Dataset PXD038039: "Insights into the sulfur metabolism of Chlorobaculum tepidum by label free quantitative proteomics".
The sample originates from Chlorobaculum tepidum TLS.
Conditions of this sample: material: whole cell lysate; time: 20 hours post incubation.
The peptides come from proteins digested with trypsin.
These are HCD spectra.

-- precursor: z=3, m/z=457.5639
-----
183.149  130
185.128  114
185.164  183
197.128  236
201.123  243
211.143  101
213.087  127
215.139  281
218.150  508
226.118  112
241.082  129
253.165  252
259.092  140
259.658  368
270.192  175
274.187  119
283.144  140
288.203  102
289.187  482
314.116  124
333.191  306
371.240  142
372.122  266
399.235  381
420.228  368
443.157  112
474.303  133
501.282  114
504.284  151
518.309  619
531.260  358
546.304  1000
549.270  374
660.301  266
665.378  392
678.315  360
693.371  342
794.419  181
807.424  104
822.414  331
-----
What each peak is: 218.150 (y2); 289.187 (y3); 420.228 (y4); 549.270 (y5); 678.315 (y6); 270.192 (b2); 399.235 (b3); 546.304 (b4); 693.371 (b5); 822.414 (b6); 201.123 (y2-NH3); 531.260 (y5-H2O); 660.301 (y6-H2O); 253.165 (b2-NH3); 371.240 (a3); 518.309 (a4); 665.378 (a5); 794.419 (a6); 241.082 (internal-EE-H2O); 259.092 (internal-EE)
Peptide candidates:
* LREFFEEMAAK	high
Modified residues: none; Source protein: Divinyl chlorophyllide a 8-vinyl-reductase, chloroplastic (CT0995, Q8KDQ0); Organism: Chlorobaculum tepidum; Precursor neutral mass: 1369.670 Da; Residues whose order the peaks leave open: L1-R2, A10-K11